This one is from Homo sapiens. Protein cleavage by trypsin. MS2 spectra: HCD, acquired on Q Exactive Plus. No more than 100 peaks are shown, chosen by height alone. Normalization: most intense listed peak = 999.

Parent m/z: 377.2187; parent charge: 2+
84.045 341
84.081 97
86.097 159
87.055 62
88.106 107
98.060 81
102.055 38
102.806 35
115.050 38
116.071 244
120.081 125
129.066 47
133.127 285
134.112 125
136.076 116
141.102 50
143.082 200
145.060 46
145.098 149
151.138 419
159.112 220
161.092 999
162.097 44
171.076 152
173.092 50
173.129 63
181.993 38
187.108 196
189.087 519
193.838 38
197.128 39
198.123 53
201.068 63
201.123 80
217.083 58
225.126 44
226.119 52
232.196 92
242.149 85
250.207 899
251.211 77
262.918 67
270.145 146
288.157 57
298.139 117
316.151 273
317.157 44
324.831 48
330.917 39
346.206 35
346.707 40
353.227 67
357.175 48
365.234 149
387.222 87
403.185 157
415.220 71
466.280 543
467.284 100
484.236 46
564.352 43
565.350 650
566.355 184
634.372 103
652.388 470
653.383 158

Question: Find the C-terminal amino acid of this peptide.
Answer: Lysine, written K.

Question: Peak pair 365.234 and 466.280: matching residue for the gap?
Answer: The gap is 101.046, which matches threonine (T), residue mass 101.048.

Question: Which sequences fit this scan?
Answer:
* TSVTDVK(+4) (prob. 99%)

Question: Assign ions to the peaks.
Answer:
m/z 151.138: y1
m/z 250.207: y2
m/z 365.234: y3
m/z 466.280: y4
m/z 565.350: y5
m/z 652.388: y6
m/z 189.087: b2
m/z 288.157: b3
m/z 133.127: y1-H2O
m/z 134.112: y1-NH3
m/z 232.196: y2-H2O
m/z 634.372: y6-H2O
m/z 171.076: b2-H2O
m/z 270.145: b3-H2O
m/z 161.092: a2
m/z 159.112: int. SV-CO
m/z 173.129: int. VT-CO
m/z 187.108: int. SV
m/z 201.123: int. VT
m/z 217.083: int. TD
m/z 298.139: int. VTD-H2O
m/z 316.151: int. VTD
m/z 403.185: int. SVTD
m/z 415.220: int. VTDV
m/z 162.097: a2 13C
m/z 251.211: y2 13C
m/z 317.157: int. VTD 13C
m/z 467.284: y4 13C
m/z 566.355: y5 13C